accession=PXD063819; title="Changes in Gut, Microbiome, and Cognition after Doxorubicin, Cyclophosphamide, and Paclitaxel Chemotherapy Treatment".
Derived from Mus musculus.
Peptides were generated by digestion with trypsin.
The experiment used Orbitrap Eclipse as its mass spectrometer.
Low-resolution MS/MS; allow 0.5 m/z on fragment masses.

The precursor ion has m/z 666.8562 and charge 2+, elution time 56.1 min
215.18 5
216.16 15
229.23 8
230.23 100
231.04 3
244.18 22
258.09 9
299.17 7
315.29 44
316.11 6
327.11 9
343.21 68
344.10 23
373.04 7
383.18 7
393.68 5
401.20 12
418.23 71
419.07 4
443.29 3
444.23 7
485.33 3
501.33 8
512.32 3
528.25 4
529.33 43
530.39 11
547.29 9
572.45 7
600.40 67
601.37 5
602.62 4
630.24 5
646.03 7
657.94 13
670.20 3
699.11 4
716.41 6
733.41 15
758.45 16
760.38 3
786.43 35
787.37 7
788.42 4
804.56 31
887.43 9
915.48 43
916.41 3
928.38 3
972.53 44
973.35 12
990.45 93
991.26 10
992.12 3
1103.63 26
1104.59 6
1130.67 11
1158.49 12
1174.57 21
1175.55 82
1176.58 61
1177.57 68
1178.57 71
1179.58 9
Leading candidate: (+229.16)-LWAWEGWR
Est. probability: 0.99
PTMs: a TMT 6/10/11-plex tag on the N-terminus
Precursor mass error: +0.0 ppm
Intensity explained: 51%
Cleavages seen: 7 of 7
Protein's organism: Mus musculus
Stretches of unproven order: none
Peaks accounted for: y3 (418.23); y4 (547.29); y5 (733.41); y6 (804.56); y7 (990.45); b1 (343.21); b2 (529.33); b3 (600.40); b4 (786.43); b5 (915.48); b6 (972.53); b7 (1158.49); y3-17 (401.20); b2-17 (512.32); a1 (315.29); a2 (501.33); a3 (572.45); a4 (758.45); parent-18^2 (657.94); y3 isotope (419.07); b2 isotope (530.39); b3 isotope (601.37); b5 isotope (916.41); b6 isotope (973.35); y7 isotope (991.26)